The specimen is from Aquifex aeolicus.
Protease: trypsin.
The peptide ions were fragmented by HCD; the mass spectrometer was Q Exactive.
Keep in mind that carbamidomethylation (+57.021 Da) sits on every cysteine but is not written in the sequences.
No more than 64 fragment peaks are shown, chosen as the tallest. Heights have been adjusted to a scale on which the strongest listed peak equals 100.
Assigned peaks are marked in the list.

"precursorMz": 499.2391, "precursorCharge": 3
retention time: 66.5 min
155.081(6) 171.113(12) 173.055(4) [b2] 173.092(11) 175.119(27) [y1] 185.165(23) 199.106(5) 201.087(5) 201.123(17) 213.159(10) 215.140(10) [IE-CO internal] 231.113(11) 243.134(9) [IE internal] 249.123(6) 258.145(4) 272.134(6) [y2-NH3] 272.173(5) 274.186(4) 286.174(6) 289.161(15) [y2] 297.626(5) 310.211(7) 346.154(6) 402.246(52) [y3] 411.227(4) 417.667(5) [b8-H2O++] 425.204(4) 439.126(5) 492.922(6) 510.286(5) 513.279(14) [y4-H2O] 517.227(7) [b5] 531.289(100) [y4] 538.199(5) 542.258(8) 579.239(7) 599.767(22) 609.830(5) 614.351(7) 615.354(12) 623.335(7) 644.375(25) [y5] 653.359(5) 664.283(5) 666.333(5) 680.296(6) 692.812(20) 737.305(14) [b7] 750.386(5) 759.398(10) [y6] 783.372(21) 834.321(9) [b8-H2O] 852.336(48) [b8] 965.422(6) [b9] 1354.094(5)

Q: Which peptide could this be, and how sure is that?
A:
  DGTKDGYDIELNR, high